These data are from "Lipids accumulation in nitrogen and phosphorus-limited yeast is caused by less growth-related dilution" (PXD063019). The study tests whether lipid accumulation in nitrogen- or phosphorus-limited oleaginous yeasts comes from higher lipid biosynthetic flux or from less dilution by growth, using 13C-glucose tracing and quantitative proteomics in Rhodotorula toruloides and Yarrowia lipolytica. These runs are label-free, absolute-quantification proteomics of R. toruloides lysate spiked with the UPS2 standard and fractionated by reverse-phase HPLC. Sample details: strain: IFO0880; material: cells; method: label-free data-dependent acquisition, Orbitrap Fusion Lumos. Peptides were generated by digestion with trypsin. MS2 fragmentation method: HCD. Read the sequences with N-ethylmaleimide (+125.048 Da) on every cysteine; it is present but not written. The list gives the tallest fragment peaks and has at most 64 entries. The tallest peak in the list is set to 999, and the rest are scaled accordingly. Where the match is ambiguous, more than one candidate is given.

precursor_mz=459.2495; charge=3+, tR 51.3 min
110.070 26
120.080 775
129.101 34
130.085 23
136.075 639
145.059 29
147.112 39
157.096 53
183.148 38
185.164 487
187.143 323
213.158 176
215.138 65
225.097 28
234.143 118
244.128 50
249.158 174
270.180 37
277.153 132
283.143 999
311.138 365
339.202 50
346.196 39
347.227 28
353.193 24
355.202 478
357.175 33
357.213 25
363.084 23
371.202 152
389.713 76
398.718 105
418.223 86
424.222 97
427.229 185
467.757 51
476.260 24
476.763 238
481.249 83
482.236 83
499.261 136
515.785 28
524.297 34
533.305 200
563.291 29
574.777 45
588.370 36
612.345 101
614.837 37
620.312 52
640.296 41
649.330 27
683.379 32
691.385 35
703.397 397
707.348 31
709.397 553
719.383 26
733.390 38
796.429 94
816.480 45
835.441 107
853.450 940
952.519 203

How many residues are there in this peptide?
Length: 12 residues.

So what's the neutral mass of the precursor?
Take the m/z, subtract 1.00728, multiply what remains by 3, and you get 1374.727 Da.

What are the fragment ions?
y1	147.112
y2	234.143
y3	371.202
y4	499.261
y5	612.345
y6	709.397
y6++	355.202
y7	796.429
y7++	398.718
y8	853.450
y8++	427.229
y9	952.519
y9++	476.763
y10++	533.305
y11++	614.837
b2	311.138
b3	424.222
y1-H2O	129.101
y1-NH3	130.085
y3-H2O	353.193
y4-H2O	481.249
y4-NH3	482.236
y6-H2O	691.385
y6-H2O++	346.196
y7-H2O++	389.713
y8-H2O	835.441
y8-H2O++	418.223
y9-H2O++	467.757
y10-H2O++	524.297
b6-H2O	649.330
b10-NH3++	563.291
a2	283.143
internal GS	145.059
internal VG	157.096
internal LV-CO	185.164
internal LV	213.158
internal HS	225.097
internal VGS	244.128
internal YL-CO	249.158
internal LVG	270.180
internal YL	277.153
internal PIQ	339.202
internal LVGS	357.213
internal PIQH	476.260
immonium H	110.070
immonium F	120.080
immonium Y	136.075

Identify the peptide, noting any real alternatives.
#1 FYLVGSPIQHSK (0.99)

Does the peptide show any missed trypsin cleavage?
No missed sites.